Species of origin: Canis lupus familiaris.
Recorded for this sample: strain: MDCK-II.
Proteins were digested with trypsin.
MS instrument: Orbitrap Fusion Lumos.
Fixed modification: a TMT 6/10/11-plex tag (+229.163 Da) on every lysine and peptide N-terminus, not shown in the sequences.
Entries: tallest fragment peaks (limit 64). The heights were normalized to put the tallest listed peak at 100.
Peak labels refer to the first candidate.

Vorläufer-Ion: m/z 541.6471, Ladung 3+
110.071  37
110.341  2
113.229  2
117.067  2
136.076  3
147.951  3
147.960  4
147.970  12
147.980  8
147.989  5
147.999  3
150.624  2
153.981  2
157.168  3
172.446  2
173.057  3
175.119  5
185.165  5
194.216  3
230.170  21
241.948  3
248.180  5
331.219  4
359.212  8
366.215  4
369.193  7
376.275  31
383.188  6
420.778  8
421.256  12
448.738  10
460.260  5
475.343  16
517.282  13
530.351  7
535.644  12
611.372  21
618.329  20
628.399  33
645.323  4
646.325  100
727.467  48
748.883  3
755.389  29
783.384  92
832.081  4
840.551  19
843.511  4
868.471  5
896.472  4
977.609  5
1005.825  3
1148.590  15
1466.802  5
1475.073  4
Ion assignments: y1 +K = 376.275 | y2 +V = 475.343 | y3 +H[Oxidation] = 628.399 | y4 +V = 727.467 | y5 +L = 840.551 | y5^2 = 420.778 | y6 +H = 977.609 | b1 +E = 359.212 | b2 +T = 460.260 | b3 +G = 517.282 | b4 +E = 646.325 | b5 +H = 783.384 | b6 +L = 896.472 | b6^2 = 448.738 | b8 +VH[Oxidation] = 1148.590 | y3-NH3 = 611.372 | b5-H2O^2 = 383.188 | a1 = 331.219 | a4 = 618.329 | a5 = 755.389 | a6 = 868.471 | prec-H2O^3 = 535.644 | int. LVH[Oxidation] = 366.215 | immonium H = 110.071 | whole tag = 230.170
Sequences that fit:
1. ETGEHLVH[Oxidation]VK	0.90
Modifications: oxidation on H8
Molecular formula: C66[13C]8H121N17[15N]2O21
Precursor mass error: +0.1 ppm
Matched intensity: 81%
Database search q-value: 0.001
Precursor neutral mass: 1621.919 Da